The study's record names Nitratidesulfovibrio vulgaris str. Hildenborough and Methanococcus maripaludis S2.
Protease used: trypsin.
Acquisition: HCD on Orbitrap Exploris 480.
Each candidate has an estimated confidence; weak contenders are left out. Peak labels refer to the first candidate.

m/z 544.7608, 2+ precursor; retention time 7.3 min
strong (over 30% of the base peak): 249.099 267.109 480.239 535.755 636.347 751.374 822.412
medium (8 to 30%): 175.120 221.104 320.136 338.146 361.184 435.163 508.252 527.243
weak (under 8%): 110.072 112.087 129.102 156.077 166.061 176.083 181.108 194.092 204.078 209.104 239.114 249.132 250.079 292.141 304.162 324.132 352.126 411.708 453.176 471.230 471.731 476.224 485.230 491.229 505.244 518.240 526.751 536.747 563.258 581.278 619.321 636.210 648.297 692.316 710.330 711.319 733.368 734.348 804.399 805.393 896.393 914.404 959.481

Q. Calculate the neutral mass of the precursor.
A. Subtract 1.00728 from the m/z and multiply the result by 2: 1087.507 Da.

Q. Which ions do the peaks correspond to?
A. {"110.072": "imm H", "112.087": "imm R-NH3", "175.120": "y1", "181.108": "int(HA-CO)", "209.104": "int(HA)", "239.114": "a2", "249.099": "b2-H2O", "267.109": "b2", "304.162": "y2", "320.136": "b3-H2O", "324.132": "int(HAD)", "338.146": "b3", "361.184": "y3", "411.708": "y7^2+", "435.163": "b4-H2O", "453.176": "b4", "471.230": "y8-H2O^2+", "471.731": "y8-NH3^2+", "480.239": "y8^2+", "491.229": "y4-NH3", "508.252": "y4", "535.755": "p-H2O^2+", "563.258": "b5-H2O", "619.321": "y5-NH3", "636.347": "y5", "710.330": "b6-H2O", "733.368": "y6-H2O", "734.348": "y6-NH3", "751.374": "y6", "804.399": "y7-H2O", "805.393": "y7-NH3", "822.412": "y7", "896.393": "b8-H2O", "914.404": "b8"}

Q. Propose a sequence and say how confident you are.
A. EHADKFGER
Match confidence: firm